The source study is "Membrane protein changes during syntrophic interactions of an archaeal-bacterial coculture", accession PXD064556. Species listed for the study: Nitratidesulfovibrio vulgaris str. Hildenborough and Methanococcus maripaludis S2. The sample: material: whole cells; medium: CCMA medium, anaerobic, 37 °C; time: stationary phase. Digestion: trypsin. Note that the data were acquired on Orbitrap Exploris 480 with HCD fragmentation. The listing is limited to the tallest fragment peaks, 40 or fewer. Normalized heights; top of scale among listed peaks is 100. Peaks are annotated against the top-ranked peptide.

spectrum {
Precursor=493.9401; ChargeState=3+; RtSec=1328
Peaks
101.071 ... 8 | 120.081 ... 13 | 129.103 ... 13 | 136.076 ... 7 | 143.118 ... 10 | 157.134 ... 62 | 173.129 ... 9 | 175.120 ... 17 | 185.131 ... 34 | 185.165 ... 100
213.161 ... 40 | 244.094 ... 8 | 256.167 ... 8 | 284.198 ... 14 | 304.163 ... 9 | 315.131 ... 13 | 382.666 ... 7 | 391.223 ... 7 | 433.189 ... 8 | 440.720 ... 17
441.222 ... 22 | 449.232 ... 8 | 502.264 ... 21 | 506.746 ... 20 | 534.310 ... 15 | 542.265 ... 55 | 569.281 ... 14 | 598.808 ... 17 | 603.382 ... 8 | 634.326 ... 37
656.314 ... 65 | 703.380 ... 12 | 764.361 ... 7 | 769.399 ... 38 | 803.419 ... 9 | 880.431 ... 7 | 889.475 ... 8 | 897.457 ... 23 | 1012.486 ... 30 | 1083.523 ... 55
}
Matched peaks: y1 +R (175.120), y2 +E (304.163), y3 +H (441.222), y4 +Q (569.281), y5 +S (656.314), y6 +L (769.399), y7 +Q (897.457), y7(2+) (449.232), y8 +D (1012.486), y8(2+) (506.746), y9 +A (1083.523), y9(2+) (542.265), y10(2+) +I (598.808), y11(2+) +A (634.326), b2 +LV (213.161), b3 +A (284.198), y7-NH3 (880.431), y7-NH3(2+) (440.720), a2 (185.165), internal AI-CO (157.134), internal AI (185.131), internal DQ (244.094), internal AIA (256.167), internal ADQ (315.131), Q immonium (101.071)
Leading candidate: LVAIADQLSQHER
Reliability: very high, 99%
Calculated monoisotopic mass: 1478.7841 Da
Mass error: +9.7 ppm
Matched intensity: 82%
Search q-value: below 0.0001
Protein match: Ribonuclease R (rnr, Q728Y5)
Protein's organism: Nitratidesulfovibrio vulgaris
Neutral mass: 1478.798 Da
Order not fixed by the main ion series: L1-V2